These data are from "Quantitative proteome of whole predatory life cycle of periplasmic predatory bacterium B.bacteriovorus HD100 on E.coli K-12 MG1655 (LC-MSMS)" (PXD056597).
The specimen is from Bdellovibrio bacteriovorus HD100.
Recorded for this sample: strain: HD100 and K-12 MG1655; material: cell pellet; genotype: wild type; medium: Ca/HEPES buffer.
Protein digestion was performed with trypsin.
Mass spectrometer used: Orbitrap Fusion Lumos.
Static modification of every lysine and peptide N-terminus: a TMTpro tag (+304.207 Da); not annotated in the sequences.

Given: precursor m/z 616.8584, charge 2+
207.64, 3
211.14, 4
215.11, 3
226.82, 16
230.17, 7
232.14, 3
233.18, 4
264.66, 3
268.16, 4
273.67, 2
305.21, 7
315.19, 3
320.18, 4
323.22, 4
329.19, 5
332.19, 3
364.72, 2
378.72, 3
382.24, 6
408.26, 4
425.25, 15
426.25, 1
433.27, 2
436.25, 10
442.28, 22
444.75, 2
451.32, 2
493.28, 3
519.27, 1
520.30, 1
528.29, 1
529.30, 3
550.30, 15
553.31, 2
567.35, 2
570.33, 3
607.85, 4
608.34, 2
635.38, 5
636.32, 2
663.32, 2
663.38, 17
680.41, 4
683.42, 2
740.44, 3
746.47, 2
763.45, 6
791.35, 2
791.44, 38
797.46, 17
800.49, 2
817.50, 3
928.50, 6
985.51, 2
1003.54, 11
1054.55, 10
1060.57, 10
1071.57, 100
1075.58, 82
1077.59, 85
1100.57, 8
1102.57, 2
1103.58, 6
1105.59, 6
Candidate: MGGLQPLGR, very high, 99%
Mods: only the fixed ones
Theoretical neutral mass: 1231.7032 Da
Cleavages seen: 6 of 8
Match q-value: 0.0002
Protein: Oxidoreductase (fabG, Q6MLN8)
Measured neutral mass: 1231.702 Da
Order not shown by the fragments: P6-L7, G8-R9
Assigned peaks: 232.14 y2; 442.28 y4; 570.33 y5; 683.42 y6; 740.44 y7; 797.46 y8; 436.25 b1; 493.28 b2; 550.30 b3; 663.38 b4; 791.44 b5; 215.11 y2-NH3; 425.25 y4-NH3; 553.31 y5-NH3; 408.26 a1; 635.38 a4; 763.45 a5; 607.85 parent-H2O++; 608.34 parent-NH3++; 268.16 int PLG; 305.21 tag ion